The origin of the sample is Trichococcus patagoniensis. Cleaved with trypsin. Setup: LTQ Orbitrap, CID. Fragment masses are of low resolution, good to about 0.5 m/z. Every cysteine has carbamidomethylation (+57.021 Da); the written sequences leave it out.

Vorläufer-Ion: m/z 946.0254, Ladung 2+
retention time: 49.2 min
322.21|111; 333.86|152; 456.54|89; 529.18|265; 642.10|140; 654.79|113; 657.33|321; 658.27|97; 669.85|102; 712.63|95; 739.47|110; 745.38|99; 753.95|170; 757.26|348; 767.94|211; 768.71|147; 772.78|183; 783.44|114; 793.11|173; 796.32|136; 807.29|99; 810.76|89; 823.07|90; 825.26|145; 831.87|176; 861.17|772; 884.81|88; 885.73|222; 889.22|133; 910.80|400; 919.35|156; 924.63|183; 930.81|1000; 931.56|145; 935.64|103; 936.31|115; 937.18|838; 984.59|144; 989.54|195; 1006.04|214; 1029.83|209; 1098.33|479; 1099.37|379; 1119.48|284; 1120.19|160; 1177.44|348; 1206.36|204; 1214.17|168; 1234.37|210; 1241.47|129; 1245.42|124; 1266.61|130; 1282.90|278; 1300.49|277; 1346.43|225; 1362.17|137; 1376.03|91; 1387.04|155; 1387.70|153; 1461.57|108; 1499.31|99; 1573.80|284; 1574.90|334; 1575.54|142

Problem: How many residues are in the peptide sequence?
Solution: 18 residues long.

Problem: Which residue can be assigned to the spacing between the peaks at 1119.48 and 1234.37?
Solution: The residue mass of aspartate (D) is 115.03, which matches the gap of 114.89.

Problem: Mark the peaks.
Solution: precursor-H2O^2+ 937.18; y16^2+ 861.17; y10 1098.33; y17^2+ 910.80; y10 iso1 1099.37; b15 1574.90; y6 657.33; b11 1119.48; y12 1300.49; y5 529.18; y14^2+ 767.94; b12 1234.37; b8 793.11; y13 1387.70; y9 984.59; b9-H2O 889.22; b14 1461.57; y6 iso1 658.27

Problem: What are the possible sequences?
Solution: AVGEFSSDNVLDKVLGLK
Conf.: 99%

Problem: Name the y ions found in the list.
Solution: y5, y6, y9, y10, y12, y13, y14, y16 and y17.